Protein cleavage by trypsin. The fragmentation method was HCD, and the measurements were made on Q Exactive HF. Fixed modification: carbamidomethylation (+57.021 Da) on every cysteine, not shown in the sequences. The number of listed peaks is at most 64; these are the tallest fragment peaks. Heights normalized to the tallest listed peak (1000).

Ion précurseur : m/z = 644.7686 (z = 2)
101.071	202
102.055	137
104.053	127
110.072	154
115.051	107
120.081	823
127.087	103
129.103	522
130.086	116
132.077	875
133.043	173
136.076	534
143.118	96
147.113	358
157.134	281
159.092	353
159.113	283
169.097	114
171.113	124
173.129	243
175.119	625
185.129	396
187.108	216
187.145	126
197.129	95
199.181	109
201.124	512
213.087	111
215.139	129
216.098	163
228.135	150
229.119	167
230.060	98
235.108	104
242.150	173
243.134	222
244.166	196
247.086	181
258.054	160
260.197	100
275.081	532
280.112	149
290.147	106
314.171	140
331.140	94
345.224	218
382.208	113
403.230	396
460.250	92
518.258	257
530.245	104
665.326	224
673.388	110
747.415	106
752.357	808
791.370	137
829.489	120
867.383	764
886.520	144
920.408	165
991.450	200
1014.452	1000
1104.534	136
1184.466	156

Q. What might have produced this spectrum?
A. NCFDSFDLDR - 99%

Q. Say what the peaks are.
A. 1014.452 (y8), 120.081 (imm F), 752.357 (y6), 867.383 (y7), 175.119 (y1), 275.081 (b2), 403.230 (y3), 518.258 (y4), 665.326 (y5), 247.086 (a2), 133.043 (imm C(cam)), 258.054 (b2-NH3), 290.147 (y2)

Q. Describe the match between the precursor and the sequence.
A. We calculate m/z 644.7668, so the error is +2.8 ppm.

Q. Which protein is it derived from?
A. Peflin (LOC116298906, A0A6P8I7V8, Actinia tenebrosa), residues 134 to 143.

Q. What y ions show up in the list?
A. y1, y2, y3, y4, y5, y6, y7 and y8.